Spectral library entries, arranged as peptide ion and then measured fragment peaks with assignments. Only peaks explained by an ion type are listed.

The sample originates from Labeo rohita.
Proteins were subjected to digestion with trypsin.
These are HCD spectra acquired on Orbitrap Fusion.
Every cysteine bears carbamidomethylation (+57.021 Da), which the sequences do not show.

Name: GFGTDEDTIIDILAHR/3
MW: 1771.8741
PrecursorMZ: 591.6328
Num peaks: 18
120.080 61 immonium F
175.117 15 y_1
177.101 100 a_2
205.096 16 b_2
217.080 6 int. TD
245.075 8 int. DE
312.175 8 y_2
383.212 24 y_3
461.147 9 int. TDED
496.296 23 y_4
609.378 18 y_5
724.403 35 y_6
784.892 10 y_14^2
805.291 6 b_8-H2O
837.488 45 y_7
950.573 20 y_8
1051.618 8 y_9
1052.619 10 y_9 isotope
Confidence in the match: 0.99